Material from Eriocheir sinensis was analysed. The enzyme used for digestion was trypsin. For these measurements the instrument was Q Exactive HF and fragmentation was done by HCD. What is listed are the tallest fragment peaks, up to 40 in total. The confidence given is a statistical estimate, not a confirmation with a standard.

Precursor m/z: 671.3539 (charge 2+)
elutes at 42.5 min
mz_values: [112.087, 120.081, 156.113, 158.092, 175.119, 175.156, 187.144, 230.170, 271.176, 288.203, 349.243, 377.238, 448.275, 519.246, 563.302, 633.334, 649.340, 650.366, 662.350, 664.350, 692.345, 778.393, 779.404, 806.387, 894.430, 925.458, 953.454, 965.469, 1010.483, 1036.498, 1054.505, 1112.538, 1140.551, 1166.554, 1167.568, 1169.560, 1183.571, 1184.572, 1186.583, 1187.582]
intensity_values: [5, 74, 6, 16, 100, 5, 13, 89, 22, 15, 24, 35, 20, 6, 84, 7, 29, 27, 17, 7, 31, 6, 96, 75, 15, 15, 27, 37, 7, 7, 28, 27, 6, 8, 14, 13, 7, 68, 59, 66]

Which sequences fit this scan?
(tmt)-FADENFTLR [99%]

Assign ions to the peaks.
* 112.087 = imm(R-NH3)
* 120.081 = imm(F)
* 158.092 = y1-NH3
* 175.119 = y1
* 230.170 = intact tag
* 271.176 = y2-NH3
* 288.203 = y2
* 349.243 = a1
* 377.238 = b1
* 448.275 = b2
* 563.302 = b3
* 633.334 = y5-NH3
* 650.366 = y5
* 662.350 = p-H2O 2+
* 664.350 = a4
* 692.345 = b4
* 778.393 = a5
* 779.404 = y6
* 806.387 = b5
* 894.430 = y7
* 925.458 = a6
* 953.454 = b6
* 965.469 = y8
* 1036.498 = b7-H2O
* 1054.505 = b7

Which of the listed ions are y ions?
y1, y2, y5, y6, y7 and y8.

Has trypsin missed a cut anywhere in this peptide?
No site was missed.

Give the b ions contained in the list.
b1, b2, b3, b4, b5, b6 and b7.

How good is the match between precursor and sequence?
Calculation gives m/z 671.3537, hence an error of +0.4 ppm.